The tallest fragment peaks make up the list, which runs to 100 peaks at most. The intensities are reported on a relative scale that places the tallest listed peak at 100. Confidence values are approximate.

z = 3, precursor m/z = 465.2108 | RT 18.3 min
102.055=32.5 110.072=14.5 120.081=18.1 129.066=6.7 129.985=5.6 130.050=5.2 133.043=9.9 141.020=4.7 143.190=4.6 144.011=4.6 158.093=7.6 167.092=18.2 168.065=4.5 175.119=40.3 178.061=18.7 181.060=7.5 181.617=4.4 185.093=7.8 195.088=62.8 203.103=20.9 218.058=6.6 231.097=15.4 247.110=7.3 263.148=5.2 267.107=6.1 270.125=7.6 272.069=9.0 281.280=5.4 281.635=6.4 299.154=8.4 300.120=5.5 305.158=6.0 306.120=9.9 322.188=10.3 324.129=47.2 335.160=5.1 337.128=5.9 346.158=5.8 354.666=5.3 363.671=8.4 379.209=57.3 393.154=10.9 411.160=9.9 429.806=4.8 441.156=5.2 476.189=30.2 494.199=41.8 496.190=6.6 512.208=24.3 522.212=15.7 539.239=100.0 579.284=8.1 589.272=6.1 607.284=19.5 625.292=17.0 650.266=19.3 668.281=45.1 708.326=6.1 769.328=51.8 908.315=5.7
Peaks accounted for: imm. E (102.055), imm. H (110.072), imm. F (120.081), imm. C(cam) (133.043), y1-NH3 (158.093), a2 (167.092), y1 (175.119), b2 (195.088), TE-CO internal (203.103), C[Carbamidomethyl]G internal (218.058), TE internal (231.097), HE internal (267.107), y4++ (270.125), y2-NH3 (305.158), b3-H2O (306.120), y2 (322.188), b3 (324.129), b7-H2O++ (354.666), b7++ (363.671), y3 (379.209), b4-H2O (393.154), b4 (411.160), b5-H2O (494.199), b5 (512.208), y4-NH3 (522.212), y4 (539.239), b6-H2O (607.284), b6 (625.292), y5-H2O (650.266), y5 (668.281), b7-H2O (708.326), y6 (769.328)
Match: GHESTITEC[Carbamidomethyl]GFR (99%)
Calculated monoisotopic mass: 1392.6092 Da | Mass error: +1.0 ppm | Explained intensity: 79% | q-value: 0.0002

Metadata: The sample material stems from Salmo salar. Proteolysis was carried out with trypsin. Peptides were fragmented with HCD and the spectra were recorded on Q Exactive.